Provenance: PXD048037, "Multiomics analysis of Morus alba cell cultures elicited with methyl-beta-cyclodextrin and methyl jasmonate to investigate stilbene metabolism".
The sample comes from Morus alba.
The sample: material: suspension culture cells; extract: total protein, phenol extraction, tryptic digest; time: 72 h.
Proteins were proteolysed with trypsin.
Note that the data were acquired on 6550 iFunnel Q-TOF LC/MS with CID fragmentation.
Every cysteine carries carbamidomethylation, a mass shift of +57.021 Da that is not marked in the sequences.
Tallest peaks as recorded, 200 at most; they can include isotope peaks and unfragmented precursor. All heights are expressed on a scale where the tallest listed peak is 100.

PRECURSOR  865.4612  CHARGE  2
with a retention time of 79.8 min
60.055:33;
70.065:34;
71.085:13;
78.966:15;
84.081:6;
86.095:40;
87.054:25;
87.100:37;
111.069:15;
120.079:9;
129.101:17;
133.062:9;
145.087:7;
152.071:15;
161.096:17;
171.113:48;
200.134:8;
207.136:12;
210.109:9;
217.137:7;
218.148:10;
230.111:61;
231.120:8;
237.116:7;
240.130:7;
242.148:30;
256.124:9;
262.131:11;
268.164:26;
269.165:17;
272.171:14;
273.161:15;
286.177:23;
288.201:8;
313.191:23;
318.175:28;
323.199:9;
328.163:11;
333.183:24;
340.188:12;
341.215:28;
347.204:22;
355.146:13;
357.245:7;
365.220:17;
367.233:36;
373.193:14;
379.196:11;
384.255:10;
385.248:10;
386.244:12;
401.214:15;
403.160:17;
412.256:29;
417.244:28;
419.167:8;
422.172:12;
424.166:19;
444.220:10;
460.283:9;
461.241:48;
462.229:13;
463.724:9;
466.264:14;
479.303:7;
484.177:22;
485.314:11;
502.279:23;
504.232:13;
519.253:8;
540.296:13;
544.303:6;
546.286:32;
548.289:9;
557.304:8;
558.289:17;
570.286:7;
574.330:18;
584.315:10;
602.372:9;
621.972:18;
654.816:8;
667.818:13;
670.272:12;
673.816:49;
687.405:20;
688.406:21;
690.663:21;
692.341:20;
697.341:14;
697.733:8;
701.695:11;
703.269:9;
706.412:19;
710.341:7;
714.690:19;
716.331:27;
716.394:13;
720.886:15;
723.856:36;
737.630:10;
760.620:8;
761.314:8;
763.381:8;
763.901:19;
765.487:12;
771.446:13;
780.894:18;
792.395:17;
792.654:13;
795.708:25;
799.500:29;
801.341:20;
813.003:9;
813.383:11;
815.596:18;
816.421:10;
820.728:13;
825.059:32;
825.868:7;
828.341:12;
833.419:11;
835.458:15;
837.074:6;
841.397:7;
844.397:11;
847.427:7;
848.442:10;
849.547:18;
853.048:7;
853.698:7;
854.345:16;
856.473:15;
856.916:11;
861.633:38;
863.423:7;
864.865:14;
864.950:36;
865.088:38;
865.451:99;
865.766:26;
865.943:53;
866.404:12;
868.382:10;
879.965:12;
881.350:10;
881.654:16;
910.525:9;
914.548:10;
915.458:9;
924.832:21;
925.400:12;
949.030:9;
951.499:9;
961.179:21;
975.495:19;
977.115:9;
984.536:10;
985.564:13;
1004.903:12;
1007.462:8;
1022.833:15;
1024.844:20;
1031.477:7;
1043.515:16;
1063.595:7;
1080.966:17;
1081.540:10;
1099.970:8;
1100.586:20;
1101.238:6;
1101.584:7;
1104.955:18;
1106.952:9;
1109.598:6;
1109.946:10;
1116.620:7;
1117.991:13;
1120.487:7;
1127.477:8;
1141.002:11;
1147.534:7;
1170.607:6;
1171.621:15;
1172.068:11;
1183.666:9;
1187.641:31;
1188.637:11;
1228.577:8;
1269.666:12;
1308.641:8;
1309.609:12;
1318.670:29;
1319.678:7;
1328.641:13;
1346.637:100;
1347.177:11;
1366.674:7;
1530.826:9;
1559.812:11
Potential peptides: {"AVAGIMSDANILINTAR": "90%"}
Modifications: none | Formula: C73H128N22O24S | Error: -6.6 ppm | Matched intensity: 16% | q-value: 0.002 | Cleavage: one end was not made by the enzyme
Assigned peaks: 86.095 -> L/I immonium, 87.054 -> N immonium, 171.113 -> b2, 242.148 -> b3, 347.204 -> y3, 412.256 -> b5, 444.220 -> y4-17, 461.241 -> y4, 557.304 -> y5-17, 574.330 -> y5, 687.405 -> y6, 716.394 -> y13^2+, 856.473 -> p-18^2+, 914.548 -> y8, 985.564 -> y9, 1043.515 -> b11, 1100.586 -> y10, 1101.584 -> y10 13C, 1170.607 -> y11-17, 1187.641 -> y11, 1188.637 -> y11 13C, 1269.666 -> b13, 1318.670 -> y12, 1319.678 -> y12 13C, 1366.674 -> b14-17, 1559.812 -> y15